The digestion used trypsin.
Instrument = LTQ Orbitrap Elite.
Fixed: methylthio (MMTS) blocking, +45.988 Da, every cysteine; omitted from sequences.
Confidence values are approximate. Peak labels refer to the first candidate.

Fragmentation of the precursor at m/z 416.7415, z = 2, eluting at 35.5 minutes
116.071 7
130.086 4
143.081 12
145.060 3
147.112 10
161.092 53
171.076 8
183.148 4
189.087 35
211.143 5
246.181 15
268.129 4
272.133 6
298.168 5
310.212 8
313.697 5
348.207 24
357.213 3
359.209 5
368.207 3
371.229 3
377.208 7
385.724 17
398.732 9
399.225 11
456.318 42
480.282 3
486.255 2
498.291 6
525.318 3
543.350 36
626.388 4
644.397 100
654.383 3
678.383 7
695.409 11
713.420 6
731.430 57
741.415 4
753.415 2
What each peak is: 147.112 -> y1 | 246.181 -> y2 | 456.318 -> y4 | 543.350 -> y5 | 644.397 -> y6 | 731.430 -> y7 | 189.087 -> b2 | 130.086 -> y1-NH3 | 626.388 -> y6-H2O | 313.697 -> y6-H2O++ | 713.420 -> y7-H2O | 357.213 -> y7-H2O++ | 171.076 -> b2-H2O | 161.092 -> a2 | 183.148 -> internal PI-CO | 211.143 -> internal PI | 310.212 -> internal PIV | 399.225 -> internal TSPI
Peptide matches:
* TSTSPIVK (confidence 98%)
Calculated mass: 831.4702 Da; Explained intensity: 74%; Backbone bonds with an ion: 6 of 7; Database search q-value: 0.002; Observed mass: 831.468 Da; Order not fixed by the main ion series: P5-I6